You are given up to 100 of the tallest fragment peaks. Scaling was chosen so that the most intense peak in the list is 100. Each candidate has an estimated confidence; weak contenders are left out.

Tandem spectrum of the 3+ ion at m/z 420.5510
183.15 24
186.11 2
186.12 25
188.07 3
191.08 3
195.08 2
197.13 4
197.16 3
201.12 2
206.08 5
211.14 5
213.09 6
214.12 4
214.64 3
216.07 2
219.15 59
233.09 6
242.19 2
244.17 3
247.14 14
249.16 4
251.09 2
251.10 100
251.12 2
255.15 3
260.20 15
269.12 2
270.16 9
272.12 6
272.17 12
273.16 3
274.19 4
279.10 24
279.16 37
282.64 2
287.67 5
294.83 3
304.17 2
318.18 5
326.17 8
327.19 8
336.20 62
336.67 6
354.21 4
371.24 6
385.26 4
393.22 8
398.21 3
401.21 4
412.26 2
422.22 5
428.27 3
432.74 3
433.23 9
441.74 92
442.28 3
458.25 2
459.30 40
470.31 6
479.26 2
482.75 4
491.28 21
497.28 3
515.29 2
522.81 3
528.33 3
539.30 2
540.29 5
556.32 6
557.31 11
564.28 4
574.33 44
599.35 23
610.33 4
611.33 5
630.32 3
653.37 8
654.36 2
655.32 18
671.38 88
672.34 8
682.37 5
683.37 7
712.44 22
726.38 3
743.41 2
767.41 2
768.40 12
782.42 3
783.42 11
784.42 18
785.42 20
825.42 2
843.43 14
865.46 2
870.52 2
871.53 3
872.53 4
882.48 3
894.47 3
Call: DYVPIDERPR
Conf.: high, 99%
Calculated monoisotopic mass: 1258.6306 Da
Bond coverage: 7 of 9
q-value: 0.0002
Source protein: Citrate synthase (gltA, Q8KBF3)
Marked peaks:
| m/z | ion |
|---|---|
| 251.10 | a2+ |
| 441.74 | y7++ |
| 279.16 | y4++ |
| 279.10 | b2+ |
| 491.28 | y8++ |
| 785.42 | y6+ |
| 655.32 | y5-NH3+ |
| 272.17 | y2+ |
| 768.40 | y6-NH3+ |
| 557.31 | y4+ |
| 433.23 | y7-NH3++ |
| 270.16 | y4-H2O++ |
| 326.17 | int PID |
| 672.34 | y5+ |
| 393.22 | y6++ |
| 336.67 | y5++ |
| 540.29 | y4-NH3+ |
| 214.64 | y3++ |
| 432.74 | y7-H2O++ |
| 255.15 | y2-NH3+ |
| 882.48 | y7+ |
| 428.27 | y3+ |
| 630.32 | p++ |
| 294.83 | y7+++ |
| 767.41 | y6-H2O+ |
| 865.46 | y7-NH3+ |

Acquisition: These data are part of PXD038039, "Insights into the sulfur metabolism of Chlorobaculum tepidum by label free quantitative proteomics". The sample was taken from Chlorobaculum tepidum TLS. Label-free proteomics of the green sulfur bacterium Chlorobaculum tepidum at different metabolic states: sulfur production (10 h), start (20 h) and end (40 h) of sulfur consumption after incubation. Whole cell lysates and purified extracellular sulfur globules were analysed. The peptides result from digestion with trypsin. Fragment ions were generated by HCD.